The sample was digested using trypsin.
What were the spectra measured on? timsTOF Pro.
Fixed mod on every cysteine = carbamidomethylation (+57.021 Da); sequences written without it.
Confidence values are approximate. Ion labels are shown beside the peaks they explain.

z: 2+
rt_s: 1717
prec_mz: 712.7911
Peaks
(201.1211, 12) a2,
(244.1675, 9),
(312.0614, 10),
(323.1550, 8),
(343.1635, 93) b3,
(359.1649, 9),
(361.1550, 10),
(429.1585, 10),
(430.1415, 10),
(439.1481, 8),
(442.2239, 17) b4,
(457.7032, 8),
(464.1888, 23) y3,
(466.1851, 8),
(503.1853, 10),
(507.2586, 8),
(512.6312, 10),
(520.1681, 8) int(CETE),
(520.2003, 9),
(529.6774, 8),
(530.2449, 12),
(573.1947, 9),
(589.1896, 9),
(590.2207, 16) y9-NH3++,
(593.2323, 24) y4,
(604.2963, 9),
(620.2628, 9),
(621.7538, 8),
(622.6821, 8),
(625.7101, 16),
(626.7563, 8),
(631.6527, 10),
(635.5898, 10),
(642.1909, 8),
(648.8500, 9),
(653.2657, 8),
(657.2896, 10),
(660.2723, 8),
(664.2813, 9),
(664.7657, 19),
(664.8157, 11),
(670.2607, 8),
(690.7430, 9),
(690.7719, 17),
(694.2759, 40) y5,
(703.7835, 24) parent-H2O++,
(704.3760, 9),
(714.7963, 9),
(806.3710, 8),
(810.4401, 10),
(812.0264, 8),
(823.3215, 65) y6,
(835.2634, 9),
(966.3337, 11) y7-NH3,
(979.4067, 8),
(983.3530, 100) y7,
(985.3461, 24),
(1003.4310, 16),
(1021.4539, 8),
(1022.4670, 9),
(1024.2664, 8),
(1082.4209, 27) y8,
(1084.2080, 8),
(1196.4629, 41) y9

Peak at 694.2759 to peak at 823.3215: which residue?
The separation is 129.0456, consistent with glutamate (E) at residue mass 129.0426.

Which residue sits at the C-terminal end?
R, that is, arginine.

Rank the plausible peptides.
{"DINVCETEECR": "99%"}

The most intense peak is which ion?
m/z 983.3530 is y7: the last 7 residues (CETEECR), charge 1+.

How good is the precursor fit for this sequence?
That is an error of -2.2 ppm, since the calculated m/z is 712.7927.